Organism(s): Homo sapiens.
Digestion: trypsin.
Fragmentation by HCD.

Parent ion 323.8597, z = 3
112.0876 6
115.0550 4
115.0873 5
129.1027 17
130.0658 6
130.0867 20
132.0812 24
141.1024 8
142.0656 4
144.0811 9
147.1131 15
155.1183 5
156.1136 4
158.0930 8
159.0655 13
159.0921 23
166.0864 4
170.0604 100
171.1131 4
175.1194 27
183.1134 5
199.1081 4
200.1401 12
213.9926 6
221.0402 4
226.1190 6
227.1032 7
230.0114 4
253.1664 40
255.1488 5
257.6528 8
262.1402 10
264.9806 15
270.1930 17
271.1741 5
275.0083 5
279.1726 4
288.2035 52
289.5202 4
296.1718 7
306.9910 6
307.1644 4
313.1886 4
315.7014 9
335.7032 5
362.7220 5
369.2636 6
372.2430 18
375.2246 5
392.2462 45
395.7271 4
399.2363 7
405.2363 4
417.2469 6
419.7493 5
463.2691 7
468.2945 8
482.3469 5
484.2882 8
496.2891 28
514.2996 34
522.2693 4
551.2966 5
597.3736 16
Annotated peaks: y2 = 288.2035, y6^2 = 392.2462, y4 = 514.2996, y4-H2O = 496.2891, y1 = 175.1194, imm W = 159.0921, y2-H2O = 270.1930, y4^2 = 257.6528, y1-NH3 = 158.0930, y3-H2O = 399.2363, imm R-NH3 = 112.0876, y3 = 417.2469, y5^2 = 335.7032, y2-NH3 = 271.1741
Potential peptides: {"WLRPEIR": "70%", "WLRPELR": "25%"}
Observed mass: 968.557 Da